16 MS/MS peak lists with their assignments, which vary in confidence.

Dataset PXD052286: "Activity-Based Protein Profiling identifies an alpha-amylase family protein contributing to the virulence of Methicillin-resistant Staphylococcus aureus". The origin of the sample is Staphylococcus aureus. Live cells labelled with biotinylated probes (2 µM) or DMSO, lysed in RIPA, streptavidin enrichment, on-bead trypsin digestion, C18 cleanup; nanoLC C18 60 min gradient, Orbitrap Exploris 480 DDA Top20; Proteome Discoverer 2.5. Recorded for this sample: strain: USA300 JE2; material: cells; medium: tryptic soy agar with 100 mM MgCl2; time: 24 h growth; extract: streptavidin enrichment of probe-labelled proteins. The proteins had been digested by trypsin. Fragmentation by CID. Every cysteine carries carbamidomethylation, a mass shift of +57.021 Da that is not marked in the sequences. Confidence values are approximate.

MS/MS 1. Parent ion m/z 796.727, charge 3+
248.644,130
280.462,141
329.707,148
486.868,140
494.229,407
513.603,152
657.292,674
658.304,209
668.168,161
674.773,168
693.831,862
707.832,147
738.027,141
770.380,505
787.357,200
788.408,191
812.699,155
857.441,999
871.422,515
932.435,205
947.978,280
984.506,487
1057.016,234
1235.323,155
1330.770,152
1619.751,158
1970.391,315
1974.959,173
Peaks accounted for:
494.229,y4
657.292,y5
770.380,y6
871.422,y7
984.506,y8
932.435,b9
1057.016,y20-H2O(2+)
Assignment: TGVEMEALTAASATALTIYDMTK [90%]
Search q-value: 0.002

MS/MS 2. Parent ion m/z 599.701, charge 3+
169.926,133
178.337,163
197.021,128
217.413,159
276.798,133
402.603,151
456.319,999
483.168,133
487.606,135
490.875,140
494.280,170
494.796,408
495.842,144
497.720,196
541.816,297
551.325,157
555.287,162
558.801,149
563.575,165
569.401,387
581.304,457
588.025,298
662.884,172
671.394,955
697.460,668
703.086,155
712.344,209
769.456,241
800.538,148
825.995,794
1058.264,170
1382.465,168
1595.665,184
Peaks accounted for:
456.319,y4
569.401,y5
697.460,y6
769.456,y14-H2O(2+)
Assignment: QLGVVLFETLQLPVIK [60%]

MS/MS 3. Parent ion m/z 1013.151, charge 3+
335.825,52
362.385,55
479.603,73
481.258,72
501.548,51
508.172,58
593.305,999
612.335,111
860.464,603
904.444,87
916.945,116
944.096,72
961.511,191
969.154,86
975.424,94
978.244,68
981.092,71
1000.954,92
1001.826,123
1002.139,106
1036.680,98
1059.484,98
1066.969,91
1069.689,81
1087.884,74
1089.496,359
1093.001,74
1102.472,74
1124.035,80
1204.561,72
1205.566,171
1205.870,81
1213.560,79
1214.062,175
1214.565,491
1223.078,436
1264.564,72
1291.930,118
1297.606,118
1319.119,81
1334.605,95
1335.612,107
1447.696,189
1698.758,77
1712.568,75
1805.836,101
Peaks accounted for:
593.305,y5
860.464,y8
961.511,y9
481.258,y9(2+)
916.945,y17(2+)
1213.560,y22(2+)
612.335,b6
904.444,b8
1205.566,b11
1334.605,b12
1447.696,b13
1204.561,y22-H2O(2+)
1214.062,y22(2+)+i
1214.565,y22(2+)+2i
1335.612,b12+i
Assignment: DVLGQVYETAEELDQNSGQTPGIPTGYR [90%]
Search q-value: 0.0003

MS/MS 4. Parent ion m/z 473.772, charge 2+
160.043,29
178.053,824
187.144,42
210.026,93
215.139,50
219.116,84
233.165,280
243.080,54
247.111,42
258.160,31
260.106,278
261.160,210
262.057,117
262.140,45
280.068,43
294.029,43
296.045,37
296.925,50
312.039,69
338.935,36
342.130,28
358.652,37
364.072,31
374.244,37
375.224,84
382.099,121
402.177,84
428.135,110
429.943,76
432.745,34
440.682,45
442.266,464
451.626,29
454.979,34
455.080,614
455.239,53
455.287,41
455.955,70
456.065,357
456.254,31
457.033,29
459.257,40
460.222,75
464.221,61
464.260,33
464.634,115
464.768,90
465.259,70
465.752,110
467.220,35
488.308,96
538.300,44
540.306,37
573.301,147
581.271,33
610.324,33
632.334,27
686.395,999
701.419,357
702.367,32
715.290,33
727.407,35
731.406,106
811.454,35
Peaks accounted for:
459.257,y4
573.301,y5
261.160,b2
374.244,b3
233.165,a2
464.768,prec-H2O(2+)
465.259,prec-NH3(2+)
Assignment: FILNSPQK [85%]
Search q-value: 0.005

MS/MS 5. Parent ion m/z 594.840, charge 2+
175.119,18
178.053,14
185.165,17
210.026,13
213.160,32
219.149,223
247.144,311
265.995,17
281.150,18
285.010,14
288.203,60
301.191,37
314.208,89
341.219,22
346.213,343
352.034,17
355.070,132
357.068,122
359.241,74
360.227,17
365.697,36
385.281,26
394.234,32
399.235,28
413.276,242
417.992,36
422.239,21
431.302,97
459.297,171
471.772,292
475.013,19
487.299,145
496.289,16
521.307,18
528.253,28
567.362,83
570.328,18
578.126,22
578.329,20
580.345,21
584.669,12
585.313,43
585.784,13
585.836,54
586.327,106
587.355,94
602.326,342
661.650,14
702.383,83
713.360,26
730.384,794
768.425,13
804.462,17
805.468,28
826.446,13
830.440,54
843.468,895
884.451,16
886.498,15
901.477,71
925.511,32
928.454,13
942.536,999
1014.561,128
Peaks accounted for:
175.119,y1
288.203,y2
359.241,y3
487.299,y4
602.326,y5
730.384,y6
365.697,y6(2+)
843.468,y7
422.239,y7(2+)
942.536,y8
471.772,y8(2+)
521.307,y9(2+)
247.144,b2
346.213,b3
459.297,b4
587.355,b5
702.383,b6
830.440,b7
901.477,b8
1014.561,b9
713.360,y6-NH3
826.446,y7-NH3
925.511,y8-NH3
570.328,b5-NH3
884.451,b8-NH3
219.149,a2
431.302,a4
585.836,prec-H2O(2+)
586.327,prec-NH3(2+)
185.165,VI-CO internal
213.160,VI internal
341.219,VIQ internal
Assignment: FVVIQDQALR [99%]
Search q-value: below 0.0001

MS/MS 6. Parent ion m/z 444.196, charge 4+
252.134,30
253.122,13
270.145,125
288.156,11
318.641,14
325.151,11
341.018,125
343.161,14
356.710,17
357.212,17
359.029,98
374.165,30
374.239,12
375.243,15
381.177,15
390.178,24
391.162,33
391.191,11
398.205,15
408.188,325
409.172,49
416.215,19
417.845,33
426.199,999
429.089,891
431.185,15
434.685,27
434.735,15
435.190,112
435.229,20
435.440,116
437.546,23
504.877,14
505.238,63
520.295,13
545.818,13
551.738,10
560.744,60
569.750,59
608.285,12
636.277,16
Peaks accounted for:
391.191,y3
505.238,y4
253.122,y4(2+)
636.277,y5
318.641,y5(2+)
569.750,b10(2+)
504.877,b13(3+)
374.165,y3-NH3
560.744,b10-H2O(2+)
Assignment: AHAHEFEQSTMNESR [90%]
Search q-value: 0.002

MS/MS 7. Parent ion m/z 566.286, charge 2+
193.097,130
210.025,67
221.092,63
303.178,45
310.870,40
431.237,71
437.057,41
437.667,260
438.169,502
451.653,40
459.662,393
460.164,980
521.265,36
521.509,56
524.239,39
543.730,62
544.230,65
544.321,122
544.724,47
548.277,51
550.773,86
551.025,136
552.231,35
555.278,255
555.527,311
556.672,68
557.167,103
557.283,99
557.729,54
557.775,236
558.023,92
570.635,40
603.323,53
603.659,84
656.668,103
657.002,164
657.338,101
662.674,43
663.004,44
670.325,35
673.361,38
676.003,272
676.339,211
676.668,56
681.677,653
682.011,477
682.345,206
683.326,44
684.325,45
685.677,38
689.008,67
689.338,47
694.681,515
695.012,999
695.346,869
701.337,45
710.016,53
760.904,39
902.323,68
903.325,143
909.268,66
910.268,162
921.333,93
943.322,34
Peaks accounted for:
303.178,y2
431.237,y3
544.321,y4
673.361,y5
701.337,b6
683.326,b6-H2O
557.283,prec-H2O(2+)
557.775,prec-NH3(2+)
Assignment: EVETELQQR [90%]
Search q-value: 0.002

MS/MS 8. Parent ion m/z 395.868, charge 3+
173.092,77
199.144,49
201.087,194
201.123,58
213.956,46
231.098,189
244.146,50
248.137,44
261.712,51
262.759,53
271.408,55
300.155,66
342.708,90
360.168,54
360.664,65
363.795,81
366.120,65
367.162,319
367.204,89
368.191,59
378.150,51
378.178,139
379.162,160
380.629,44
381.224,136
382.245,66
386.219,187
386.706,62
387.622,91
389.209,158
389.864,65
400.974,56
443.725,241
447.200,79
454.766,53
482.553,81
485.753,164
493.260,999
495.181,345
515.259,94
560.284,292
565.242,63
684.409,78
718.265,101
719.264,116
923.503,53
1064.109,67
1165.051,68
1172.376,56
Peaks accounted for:
248.137,y4(2+)
443.725,y7(2+)
493.260,y8(2+)
201.087,b2
300.155,b3
173.092,a2
389.864,prec-H2O(3+)
Assignment: AEVVYEPNHK [80%]

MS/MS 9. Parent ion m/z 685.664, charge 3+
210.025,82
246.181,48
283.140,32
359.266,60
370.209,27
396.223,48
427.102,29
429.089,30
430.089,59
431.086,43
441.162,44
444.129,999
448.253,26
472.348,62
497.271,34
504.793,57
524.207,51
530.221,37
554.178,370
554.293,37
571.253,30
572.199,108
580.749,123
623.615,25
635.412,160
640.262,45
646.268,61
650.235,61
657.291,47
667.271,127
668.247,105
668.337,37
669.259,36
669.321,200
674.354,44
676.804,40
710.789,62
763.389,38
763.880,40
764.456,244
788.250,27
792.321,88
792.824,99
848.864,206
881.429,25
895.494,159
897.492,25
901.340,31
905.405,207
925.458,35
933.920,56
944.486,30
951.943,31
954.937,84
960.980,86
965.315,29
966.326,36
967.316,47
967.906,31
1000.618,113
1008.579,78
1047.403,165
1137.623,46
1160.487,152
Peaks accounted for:
246.181,y2
359.266,y3
472.348,y4
635.412,y5
764.456,y6
895.494,y7
448.253,y7(2+)
1008.579,y8
504.793,y8(2+)
1137.623,y9
763.389,y12(2+)
530.221,b5
1047.403,b9
1160.487,b10
788.250,b7-NH3
901.340,b8-NH3
Assignment: ANNTEDCIELMEYIIVK [99%]
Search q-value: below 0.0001

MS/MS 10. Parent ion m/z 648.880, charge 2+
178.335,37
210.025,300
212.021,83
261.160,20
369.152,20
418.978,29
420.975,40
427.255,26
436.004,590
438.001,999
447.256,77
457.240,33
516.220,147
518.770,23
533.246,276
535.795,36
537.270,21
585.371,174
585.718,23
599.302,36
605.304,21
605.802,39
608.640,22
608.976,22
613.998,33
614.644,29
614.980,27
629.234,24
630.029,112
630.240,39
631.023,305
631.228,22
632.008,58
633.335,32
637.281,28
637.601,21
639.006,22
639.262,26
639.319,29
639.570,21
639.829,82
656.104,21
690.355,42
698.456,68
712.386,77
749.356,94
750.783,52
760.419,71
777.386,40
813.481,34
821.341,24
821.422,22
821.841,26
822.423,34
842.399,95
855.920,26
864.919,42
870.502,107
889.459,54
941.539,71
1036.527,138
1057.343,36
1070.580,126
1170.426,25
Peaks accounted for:
585.371,y5
698.456,y6
813.481,y7
870.502,y8
941.539,y9
1070.580,y10
535.795,y10(2+)
427.255,b4
599.302,b6
712.386,b7
Assignment: LIEAGDLPTIVR [90%]
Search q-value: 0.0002

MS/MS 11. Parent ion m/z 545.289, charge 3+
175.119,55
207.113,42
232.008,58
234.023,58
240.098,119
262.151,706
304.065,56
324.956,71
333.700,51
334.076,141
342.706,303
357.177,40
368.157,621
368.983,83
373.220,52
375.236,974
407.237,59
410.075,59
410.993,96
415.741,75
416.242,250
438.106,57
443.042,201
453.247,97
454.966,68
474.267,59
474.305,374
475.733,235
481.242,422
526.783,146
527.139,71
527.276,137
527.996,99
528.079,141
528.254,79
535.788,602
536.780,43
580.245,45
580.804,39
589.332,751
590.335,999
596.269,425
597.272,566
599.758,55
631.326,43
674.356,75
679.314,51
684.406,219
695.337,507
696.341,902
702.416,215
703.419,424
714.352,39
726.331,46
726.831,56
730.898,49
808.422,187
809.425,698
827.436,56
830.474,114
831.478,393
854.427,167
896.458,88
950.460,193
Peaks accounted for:
175.119,y1
373.220,y3
474.267,y4
684.406,y6
342.706,y6(2+)
950.460,b9
475.733,b9(2+)
580.804,b11(2+)
631.326,b12(2+)
333.700,y6-H2O(2+)
Assignment: IHAIEEAGEPLTPTR [90%]
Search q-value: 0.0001

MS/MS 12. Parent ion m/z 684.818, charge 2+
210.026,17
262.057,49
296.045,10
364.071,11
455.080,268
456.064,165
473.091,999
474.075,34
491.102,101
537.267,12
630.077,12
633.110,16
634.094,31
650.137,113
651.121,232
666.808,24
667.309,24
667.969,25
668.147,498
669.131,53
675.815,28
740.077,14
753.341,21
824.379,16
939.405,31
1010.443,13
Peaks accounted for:
537.267,y4
753.341,y6
824.379,y7
939.405,y8
1010.443,y9
675.815,prec-H2O(2+)
Assignment: LGSTADASEFENK [90%]
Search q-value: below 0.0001

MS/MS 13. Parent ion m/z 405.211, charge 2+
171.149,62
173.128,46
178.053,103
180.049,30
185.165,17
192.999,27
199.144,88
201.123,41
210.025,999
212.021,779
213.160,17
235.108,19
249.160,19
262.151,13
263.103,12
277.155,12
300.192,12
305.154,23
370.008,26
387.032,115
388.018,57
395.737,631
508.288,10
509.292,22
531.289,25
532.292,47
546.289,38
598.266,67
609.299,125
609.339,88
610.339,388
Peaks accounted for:
609.299,y5
305.154,y5(2+)
201.123,b2
173.128,a2
Assignment: SIFESAR [60%]

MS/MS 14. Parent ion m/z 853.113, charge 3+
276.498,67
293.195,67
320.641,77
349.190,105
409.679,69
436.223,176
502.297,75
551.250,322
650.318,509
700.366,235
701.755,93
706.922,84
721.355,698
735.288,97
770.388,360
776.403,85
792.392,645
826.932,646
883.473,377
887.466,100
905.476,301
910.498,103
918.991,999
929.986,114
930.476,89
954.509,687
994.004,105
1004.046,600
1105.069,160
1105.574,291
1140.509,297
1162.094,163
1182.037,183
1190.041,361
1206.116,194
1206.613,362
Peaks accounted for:
349.190,y3
436.223,y4
551.250,y5
650.318,y6
721.355,y7
792.392,y8
905.476,y9
994.004,y19(2+)
700.366,b6
910.498,b8
887.466,y9-H2O
Assignment: TLLGWEPIATQEEAILAAVDSMAK [90%]
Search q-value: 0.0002

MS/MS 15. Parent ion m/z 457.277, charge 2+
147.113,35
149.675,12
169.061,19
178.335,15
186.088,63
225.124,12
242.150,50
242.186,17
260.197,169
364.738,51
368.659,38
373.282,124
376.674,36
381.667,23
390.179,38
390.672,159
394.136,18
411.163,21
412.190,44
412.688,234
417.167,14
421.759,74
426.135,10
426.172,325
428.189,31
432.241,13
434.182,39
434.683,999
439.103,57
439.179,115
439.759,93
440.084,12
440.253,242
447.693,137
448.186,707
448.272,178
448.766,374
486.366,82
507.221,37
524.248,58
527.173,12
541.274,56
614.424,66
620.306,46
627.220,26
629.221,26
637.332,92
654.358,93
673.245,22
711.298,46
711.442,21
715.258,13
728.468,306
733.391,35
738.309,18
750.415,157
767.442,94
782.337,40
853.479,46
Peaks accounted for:
147.113,y1
260.197,y2
373.282,y3
486.366,y4
614.424,y5
728.468,y6
364.738,y6(2+)
421.759,y7(2+)
186.088,b2
428.189,b4
541.274,b5
654.358,b6
767.442,b7
242.186,y2-H2O
711.442,y6-NH3
169.061,b2-NH3
411.163,b4-NH3
524.248,b5-NH3
637.332,b6-NH3
750.415,b7-NH3
448.272,prec-H2O(2+)
448.766,prec-NH3(2+)
Assignment: ANNQIILK [99%]
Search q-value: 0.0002

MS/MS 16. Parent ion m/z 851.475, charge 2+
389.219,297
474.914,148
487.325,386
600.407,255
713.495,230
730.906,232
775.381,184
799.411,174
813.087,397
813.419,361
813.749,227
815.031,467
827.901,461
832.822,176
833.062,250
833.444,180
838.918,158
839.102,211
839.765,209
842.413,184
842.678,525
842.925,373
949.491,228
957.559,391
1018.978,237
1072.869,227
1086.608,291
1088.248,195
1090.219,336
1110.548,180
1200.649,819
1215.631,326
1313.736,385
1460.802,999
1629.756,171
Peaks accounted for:
487.325,y4
600.407,y5
713.495,y6
957.559,y8
1086.608,y9
1200.649,y10
1313.736,y11
1460.802,y12
730.906,y12(2+)
389.219,b3
1215.631,b10
Assignment: IQFLNEEDLINLIK [99%]
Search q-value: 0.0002